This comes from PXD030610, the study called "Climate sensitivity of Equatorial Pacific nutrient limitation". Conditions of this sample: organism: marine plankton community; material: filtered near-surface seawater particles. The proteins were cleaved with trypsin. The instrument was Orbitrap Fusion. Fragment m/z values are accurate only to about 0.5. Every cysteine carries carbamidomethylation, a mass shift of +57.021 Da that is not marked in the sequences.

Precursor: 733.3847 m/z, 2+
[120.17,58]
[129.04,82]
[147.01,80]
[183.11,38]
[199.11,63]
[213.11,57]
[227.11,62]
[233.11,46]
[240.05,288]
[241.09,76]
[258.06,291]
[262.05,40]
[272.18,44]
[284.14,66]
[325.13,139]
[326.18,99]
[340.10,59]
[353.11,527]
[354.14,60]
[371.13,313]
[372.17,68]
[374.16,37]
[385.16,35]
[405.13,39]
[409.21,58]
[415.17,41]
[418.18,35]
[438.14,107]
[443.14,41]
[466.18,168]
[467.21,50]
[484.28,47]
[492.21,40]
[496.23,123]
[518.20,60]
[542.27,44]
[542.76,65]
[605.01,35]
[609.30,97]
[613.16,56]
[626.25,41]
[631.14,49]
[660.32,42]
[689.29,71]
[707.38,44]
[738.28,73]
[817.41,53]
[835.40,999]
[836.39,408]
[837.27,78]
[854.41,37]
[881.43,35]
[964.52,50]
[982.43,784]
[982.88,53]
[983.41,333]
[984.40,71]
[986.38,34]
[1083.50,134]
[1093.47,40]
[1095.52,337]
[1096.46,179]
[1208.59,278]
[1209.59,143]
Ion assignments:
  120.17 F immonium
  129.04 y1-H2O
  147.01 y1
  240.05 b2-H2O
  258.06 b2
  262.05 y2
  353.11 b3-H2O
  371.13 b3
  372.17 b3 13C
  409.21 y3
  418.18 y7(2+)
  466.18 b4-H2O
  484.28 b4
  496.23 y4
  609.30 y5
  738.28 y6
  817.41 y7-H2O
  835.40 y7
  836.39 y7 13C
  964.52 y8-H2O
  982.43 y8
  1095.52 y9
  1096.46 y9 13C
  1208.59 y10
  1209.59 y10 13C
Proposed peptide: EQLIFPEISFDK
Estimated probability: 0.50
Lower-ranked matches: EQIIFPEISFDK [0.50]